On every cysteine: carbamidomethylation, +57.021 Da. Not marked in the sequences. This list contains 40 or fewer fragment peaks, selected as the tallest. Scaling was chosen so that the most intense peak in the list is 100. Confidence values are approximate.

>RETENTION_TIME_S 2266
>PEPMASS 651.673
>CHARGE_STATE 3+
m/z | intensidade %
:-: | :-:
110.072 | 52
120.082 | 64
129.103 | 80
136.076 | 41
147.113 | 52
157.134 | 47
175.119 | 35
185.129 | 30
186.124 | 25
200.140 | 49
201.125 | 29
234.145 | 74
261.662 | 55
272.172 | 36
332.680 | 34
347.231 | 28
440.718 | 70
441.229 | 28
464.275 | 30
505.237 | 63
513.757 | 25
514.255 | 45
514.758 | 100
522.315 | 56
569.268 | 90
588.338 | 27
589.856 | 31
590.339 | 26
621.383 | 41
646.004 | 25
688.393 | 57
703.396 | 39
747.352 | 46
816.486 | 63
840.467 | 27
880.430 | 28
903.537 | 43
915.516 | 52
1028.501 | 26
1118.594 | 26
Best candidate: RLGHAETDEQLQDIISK
Chance of being right: 99%
Elemental formula: C82H137N25O30
Monoisotopic mass: 1951.9963 Da
Share of listed intensity explained: 43%
Protein's organism: Danio rerio
Peptide ends: one end was not made by the enzyme
Stretches of unproven order: R1-H4, A5-E6, T7-D8, Q12-D13
Assigned peaks:
ion	m/z
y1	147.113
y2	234.145
y3	347.231
y6	703.396
y7	816.486
b4	464.275
b6^2+	332.680
b8	880.430
b8^2+	440.718
b9^2+	505.237
b10^2+	569.268
b13^2+	747.352
y1-18	129.103
precursor-17^3+	646.004
immonium H	110.072

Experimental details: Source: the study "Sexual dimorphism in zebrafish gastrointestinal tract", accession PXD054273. The sample is from Danio rerio. Protease used: trypsin. MS instrument: Q Exactive HF | fragmentation: HCD.